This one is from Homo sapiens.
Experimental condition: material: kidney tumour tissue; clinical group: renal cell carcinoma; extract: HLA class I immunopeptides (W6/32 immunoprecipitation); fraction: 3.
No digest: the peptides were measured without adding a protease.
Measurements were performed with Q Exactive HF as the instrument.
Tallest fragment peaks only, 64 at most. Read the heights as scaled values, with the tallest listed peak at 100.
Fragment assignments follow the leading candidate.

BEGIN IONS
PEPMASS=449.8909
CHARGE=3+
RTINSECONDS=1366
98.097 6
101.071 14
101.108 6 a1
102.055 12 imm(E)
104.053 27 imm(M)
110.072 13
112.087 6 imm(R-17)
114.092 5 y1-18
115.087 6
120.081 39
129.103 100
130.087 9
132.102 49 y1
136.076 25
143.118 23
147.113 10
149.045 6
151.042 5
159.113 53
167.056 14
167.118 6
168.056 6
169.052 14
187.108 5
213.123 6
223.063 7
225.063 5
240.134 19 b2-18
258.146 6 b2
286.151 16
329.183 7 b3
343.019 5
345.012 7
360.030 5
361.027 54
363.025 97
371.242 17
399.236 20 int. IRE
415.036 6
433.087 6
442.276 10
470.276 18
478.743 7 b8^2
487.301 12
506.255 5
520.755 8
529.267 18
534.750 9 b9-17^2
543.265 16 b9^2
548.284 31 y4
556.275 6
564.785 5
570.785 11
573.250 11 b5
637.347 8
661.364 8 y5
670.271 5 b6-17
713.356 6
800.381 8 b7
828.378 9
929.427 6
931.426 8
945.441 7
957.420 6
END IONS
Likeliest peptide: KEAEDNIREML, near certain
Chemical formula: C55H94N16O21S; Calculated monoisotopic mass: 1346.6500 Da; Bond coverage: 8 of 10; Protein match: Prefoldin subunit 1 (PFDN1, O60925); Location: 106-116; Organism: Homo sapiens; Residues whose order the peaks leave open: K1-E2, E4-D5